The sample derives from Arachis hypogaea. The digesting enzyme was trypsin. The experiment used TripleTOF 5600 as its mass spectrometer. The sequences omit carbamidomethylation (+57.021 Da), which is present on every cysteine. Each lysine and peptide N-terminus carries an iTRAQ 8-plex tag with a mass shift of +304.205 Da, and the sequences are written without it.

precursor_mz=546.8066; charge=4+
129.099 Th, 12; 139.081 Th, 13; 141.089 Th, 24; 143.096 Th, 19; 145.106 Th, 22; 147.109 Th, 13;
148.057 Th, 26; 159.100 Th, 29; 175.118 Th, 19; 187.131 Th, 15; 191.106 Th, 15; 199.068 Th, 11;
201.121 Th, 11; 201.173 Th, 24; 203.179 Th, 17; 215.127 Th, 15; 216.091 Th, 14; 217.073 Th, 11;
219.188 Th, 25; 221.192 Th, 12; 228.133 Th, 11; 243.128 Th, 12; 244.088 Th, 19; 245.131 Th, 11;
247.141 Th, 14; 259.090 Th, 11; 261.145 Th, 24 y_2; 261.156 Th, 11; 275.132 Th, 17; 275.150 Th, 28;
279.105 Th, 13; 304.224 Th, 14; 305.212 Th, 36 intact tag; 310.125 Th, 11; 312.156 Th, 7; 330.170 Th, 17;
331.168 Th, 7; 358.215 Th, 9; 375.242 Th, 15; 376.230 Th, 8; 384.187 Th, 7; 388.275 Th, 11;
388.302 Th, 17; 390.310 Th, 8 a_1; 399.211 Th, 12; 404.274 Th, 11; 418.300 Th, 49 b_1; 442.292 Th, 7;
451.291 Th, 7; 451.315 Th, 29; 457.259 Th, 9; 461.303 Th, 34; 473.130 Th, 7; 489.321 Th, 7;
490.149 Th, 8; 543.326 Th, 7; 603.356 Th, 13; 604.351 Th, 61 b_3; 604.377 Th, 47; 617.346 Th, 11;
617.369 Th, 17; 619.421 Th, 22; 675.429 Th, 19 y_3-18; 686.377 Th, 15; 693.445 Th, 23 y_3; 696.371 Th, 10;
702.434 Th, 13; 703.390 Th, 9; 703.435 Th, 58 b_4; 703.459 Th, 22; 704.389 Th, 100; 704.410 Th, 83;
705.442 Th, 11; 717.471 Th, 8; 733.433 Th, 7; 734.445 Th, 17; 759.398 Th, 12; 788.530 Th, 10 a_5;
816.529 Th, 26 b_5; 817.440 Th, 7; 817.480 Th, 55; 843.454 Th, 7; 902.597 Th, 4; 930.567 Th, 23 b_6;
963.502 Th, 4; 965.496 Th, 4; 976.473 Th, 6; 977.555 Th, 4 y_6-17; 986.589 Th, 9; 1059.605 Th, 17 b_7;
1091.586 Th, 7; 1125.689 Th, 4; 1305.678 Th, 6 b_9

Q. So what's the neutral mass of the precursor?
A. Evaluating 4 × (m/z − 1.00728) gives 2183.197 Da.

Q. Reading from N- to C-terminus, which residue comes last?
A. Glutamate (E)

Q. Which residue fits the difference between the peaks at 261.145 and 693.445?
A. The peaks are 432.300 apart, matching lysine (K) with an iTRAQ 8-plex tag with residue mass 432.300.

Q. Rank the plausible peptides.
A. LEGVINEMDSVKLE [very strong, 99%]

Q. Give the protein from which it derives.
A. Eukaryotic translation initiation factor 3 subunit L (Ahy_A10g048141, A0A444X6U8), residues 511 to 524.

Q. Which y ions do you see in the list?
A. y2 and y3.